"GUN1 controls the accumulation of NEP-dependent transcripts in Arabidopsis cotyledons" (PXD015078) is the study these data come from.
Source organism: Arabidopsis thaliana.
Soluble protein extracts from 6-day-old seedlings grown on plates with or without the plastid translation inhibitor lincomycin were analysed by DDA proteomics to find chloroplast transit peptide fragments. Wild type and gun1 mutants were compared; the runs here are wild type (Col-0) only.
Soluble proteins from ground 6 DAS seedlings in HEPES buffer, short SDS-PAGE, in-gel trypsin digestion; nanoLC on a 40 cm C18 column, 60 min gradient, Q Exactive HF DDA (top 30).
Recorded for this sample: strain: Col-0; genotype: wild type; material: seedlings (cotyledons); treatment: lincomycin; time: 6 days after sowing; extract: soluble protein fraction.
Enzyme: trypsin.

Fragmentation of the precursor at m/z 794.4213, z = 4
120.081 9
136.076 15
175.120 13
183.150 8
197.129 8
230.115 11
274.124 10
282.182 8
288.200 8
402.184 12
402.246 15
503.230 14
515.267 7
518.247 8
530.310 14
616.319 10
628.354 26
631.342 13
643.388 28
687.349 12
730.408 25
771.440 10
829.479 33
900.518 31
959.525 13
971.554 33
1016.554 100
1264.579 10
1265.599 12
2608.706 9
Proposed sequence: LC[Carbamidomethyl]QLIDEYTQILVVAADNVGSTQLQNIR
Posterior probability: 45%
Other candidates: IC[Carbamidomethyl]QLIDEYTQILVVAADNVGSTQLQNIR (45%)
Marked peaks (top candidate):
120.081 9 none
136.076 15 Imm-Y
175.120 13 y1
183.150 8 none
197.129 8 none
230.115 11 internal TQ
274.124 10 b2
282.182 8 none
288.200 8 y2
402.184 12 b3
402.246 15 y3
503.230 14 none
515.267 7 b4
518.247 8 none
530.310 14 y4
616.319 10 none
628.354 26 b5
631.342 13 none
643.388 28 y5
687.349 12 none
730.408 25 none
771.440 10 y6
829.479 33 none
900.518 31 none
959.525 13 y8
971.554 33 none
1016.554 100 y9
1264.579 10 b10
1265.599 12 none
2608.706 9 none